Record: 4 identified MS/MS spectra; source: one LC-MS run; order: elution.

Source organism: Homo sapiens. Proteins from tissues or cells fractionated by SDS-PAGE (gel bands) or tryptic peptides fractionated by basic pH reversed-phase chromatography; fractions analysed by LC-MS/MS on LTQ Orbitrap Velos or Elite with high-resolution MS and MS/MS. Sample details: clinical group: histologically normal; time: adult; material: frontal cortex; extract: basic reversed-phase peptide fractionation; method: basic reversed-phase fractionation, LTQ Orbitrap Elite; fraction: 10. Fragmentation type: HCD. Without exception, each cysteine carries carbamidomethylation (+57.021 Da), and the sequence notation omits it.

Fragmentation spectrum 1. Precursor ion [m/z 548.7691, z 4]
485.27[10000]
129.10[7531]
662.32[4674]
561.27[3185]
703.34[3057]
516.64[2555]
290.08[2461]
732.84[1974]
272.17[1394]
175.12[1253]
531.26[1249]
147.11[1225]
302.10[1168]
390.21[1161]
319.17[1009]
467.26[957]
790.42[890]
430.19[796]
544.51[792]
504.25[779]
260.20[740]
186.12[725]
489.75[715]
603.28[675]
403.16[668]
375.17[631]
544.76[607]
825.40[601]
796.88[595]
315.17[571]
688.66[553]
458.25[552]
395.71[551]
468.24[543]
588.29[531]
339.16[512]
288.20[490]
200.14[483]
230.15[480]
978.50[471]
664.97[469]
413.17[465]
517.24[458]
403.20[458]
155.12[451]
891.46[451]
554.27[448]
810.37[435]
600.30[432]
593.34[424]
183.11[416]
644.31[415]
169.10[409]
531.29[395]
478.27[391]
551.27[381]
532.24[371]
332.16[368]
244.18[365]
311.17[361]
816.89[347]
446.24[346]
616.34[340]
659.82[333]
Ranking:
#1 KADDLGKGGNEESTKTGNAGSR | very strong
Fragment assignments: 175.12 -> y1, 183.11 -> b2-17, 200.14 -> b2, 302.10 -> int(ADD), 315.17 -> b3, 319.17 -> y3, 390.21 -> y4, 395.71 -> y8(2+), 413.17 -> b4-17, 430.19 -> b4, 446.24 -> y9(2+), 489.75 -> y10(2+), 504.25 -> y5, 544.51 -> p-17(4+), 544.76 -> p-17(4+) iso1, 554.27 -> y11(2+), 561.27 -> y6, 588.29 -> y18(3+), 600.30 -> b6, 644.31 -> b20(3+), 662.32 -> y7, 664.97 -> y20(3+), 688.66 -> y21(3+), 732.84 -> y15(2+), 790.42 -> y8, 796.88 -> y16(2+), 816.89 -> y17-17(2+), 825.40 -> y17(2+), 891.46 -> y9, 978.50 -> y10

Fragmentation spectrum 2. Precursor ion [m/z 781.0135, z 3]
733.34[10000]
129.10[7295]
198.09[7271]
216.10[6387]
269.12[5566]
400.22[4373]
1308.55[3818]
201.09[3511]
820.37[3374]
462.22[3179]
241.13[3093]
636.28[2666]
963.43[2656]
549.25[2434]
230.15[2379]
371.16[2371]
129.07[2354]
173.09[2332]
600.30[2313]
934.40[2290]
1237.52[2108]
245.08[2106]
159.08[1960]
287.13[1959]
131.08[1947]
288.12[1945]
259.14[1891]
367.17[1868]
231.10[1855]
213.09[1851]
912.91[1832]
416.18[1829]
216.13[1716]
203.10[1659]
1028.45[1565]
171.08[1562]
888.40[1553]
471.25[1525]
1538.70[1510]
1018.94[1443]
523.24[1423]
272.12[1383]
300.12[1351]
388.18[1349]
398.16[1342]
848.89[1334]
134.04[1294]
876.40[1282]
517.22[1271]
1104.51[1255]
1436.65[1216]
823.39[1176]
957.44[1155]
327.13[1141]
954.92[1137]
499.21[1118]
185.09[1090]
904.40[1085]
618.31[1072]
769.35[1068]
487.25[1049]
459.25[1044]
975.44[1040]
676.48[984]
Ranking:
#1 AGSAETESATKASTDNSPSSKAED | very strong
Fragment assignments: 129.07 -> b2, 131.08 -> int(SA-28), 134.04 -> y1, 159.08 -> int(SA), 173.09 -> int(AT), 185.09 -> int(SP), 198.09 -> b3-18, 201.09 -> int(AE), 203.10 -> int(ET-28), 213.09 -> int(ET-18), 216.10 -> b3, 216.13 -> int(SK), 230.15 -> int(TK), 231.10 -> int(ET), 245.08 -> y2-18, 259.14 -> a4, 269.12 -> b4-18, 272.12 -> int(SPS), 287.13 -> b4, 288.12 -> int(SAE), 367.17 -> y7(2+), 388.18 -> a5, 398.16 -> b5-18, 400.22 -> int(PSSK), 416.18 -> b5, 462.22 -> y4, 471.25 -> int(PSSKA), 499.21 -> b6-18, 517.22 -> b6, 549.25 -> y5, 600.30 -> int(PSSKAE), 636.28 -> y6, 733.34 -> y7, 769.35 -> y15(2+), 820.37 -> y8, 904.40 -> y18-17(2+), 912.91 -> y18(2+), 934.40 -> y9, 954.92 -> y19-17(2+), 963.43 -> y19(2+), 1018.94 -> y20-18(2+), 1104.51 -> b12, 1237.52 -> y12, 1308.55 -> y13, 1436.65 -> y14

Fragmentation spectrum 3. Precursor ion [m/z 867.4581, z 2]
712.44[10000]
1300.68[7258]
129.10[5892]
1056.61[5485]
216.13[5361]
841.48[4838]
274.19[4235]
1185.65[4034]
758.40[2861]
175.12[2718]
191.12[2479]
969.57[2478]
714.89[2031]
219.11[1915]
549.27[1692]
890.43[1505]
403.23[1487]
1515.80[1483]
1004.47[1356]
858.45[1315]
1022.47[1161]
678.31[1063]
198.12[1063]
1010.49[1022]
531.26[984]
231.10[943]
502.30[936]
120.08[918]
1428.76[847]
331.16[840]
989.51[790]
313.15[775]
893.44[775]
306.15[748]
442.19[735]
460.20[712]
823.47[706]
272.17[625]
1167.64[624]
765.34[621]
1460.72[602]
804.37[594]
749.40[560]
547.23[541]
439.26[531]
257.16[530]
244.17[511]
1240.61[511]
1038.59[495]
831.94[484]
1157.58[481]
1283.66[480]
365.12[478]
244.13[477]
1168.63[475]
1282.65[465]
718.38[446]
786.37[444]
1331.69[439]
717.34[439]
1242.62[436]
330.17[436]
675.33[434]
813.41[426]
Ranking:
#1 AFSKDESKEPIVEVR | very strong
Fragment assignments: 120.08 -> imm. F, 175.12 -> y1, 191.12 -> a2, 198.12 -> int(SK-18), 216.13 -> int(SK), 219.11 -> b2, 244.13 -> int(KD), 257.16 -> y2-17, 274.19 -> y2, 306.15 -> b3, 313.15 -> int(SKD-18), 331.16 -> int(SKD), 403.23 -> y3, 439.26 -> int(EPIV), 460.20 -> int(SKDE), 502.30 -> y4, 531.26 -> b5-18, 549.27 -> b5, 678.31 -> b6, 712.44 -> y6, 714.89 -> y12(2+), 749.40 -> y13-18(2+), 758.40 -> y13(2+), 765.34 -> b7, 823.47 -> y7-18, 831.94 -> y14(2+), 841.48 -> y7, 858.45 -> p-18(2+), 893.44 -> b8, 969.57 -> y8, 1004.47 -> b9-18, 1022.47 -> b9, 1038.59 -> y9-18, 1056.61 -> y9, 1167.64 -> y10-18, 1168.63 -> y10-17, 1185.65 -> y10, 1283.66 -> y11-17, 1300.68 -> y11, 1331.69 -> b12, 1428.76 -> y12, 1460.72 -> b13, 1515.80 -> y13

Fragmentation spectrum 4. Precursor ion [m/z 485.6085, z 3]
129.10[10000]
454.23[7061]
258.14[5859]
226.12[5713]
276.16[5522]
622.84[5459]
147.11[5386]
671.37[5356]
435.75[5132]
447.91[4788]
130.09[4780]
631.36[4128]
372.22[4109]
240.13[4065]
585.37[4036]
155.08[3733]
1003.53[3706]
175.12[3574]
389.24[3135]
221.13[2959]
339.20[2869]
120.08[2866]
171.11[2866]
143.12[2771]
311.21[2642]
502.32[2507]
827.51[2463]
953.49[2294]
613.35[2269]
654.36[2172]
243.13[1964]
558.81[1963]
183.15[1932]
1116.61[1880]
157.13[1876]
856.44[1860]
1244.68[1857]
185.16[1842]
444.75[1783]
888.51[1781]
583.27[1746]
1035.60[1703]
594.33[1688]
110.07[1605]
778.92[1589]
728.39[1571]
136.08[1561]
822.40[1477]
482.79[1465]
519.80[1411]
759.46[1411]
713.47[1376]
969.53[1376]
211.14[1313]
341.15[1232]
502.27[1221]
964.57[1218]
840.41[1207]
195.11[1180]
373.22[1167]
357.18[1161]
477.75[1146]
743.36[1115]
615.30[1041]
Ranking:
#1 LPGALDEKELIEK | very strong
Fragment assignments: 129.10 -> y1-18, 130.09 -> y1-17, 147.11 -> y1, 155.08 -> int(PG), 183.15 -> a2, 211.14 -> b2, 226.12 -> int(PGA), 243.13 -> int(EL), 258.14 -> y2-18, 276.16 -> y2, 311.21 -> a4, 339.20 -> b4, 357.18 -> int(GALD), 389.24 -> y3, 435.75 -> y7-18(2+), 444.75 -> y7(2+), 447.91 -> y12(3+), 454.23 -> int(PGALD), 502.27 -> y8(2+), 502.32 -> y4, 558.81 -> y9(2+), 583.27 -> int(PGALDE), 594.33 -> y10(2+), 613.35 -> y5-18, 622.84 -> y11(2+), 631.36 -> y5, 671.37 -> y12(2+), 759.46 -> y6, 888.51 -> y7, 953.49 -> b9, 1003.53 -> y8, 1116.61 -> y9, 1244.68 -> y11